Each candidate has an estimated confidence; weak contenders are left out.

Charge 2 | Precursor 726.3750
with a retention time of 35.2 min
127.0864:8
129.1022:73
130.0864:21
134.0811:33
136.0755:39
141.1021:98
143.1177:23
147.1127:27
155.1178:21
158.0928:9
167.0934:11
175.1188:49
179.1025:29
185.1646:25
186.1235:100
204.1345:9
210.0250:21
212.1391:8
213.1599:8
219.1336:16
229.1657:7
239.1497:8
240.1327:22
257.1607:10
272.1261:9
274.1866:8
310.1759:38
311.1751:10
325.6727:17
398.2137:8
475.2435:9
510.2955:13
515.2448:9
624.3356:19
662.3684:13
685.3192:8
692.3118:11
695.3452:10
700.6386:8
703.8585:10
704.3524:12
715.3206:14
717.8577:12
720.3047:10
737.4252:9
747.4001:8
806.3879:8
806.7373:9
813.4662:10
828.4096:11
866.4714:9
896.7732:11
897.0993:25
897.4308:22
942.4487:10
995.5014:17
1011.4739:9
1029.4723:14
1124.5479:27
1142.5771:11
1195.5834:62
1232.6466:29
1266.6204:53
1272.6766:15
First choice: [Carbamidomethyl]-KAAEEEINSLYK
Confidence in the match: 60%
Could also be: K[Carbamidomethyl]AAEEEINSLYK [30%]
Localization is not certain.
Source protein: Phakinin (BFSP2, Q13515)
Position in protein: 200-211
Taxon: Homo sapiens
Explained peaks for the first candidate:
* 129.10 = y1-H2O
* 130.09 = y1-NH3
* 136.08 = immonium Y
* 147.11 = y1
* 186.12 = b1
* 229.17 = a2
* 239.15 = b2-H2O
* 240.13 = b2-NH3
* 257.16 = b2
* 272.13 = internal AAE
* 310.18 = y2
* 311.18 = b3-NH3
* 510.30 = y4
* 515.24 = b9++
* 624.34 = y5
* 715.32 = b6
* 717.86 = precursor-NH3++
* 737.43 = y6
* 828.41 = b7
* 942.45 = b8
* 995.50 = y8
* 1011.47 = b9-H2O
* 1124.55 = y9
* 1142.58 = b10
* 1195.58 = y10
* 1266.62 = y11

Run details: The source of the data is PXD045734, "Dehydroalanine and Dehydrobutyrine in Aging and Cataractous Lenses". This sample is of Homo sapiens origin. Protease: trypsin. MS2 spectra: HCD, acquired on Q Exactive.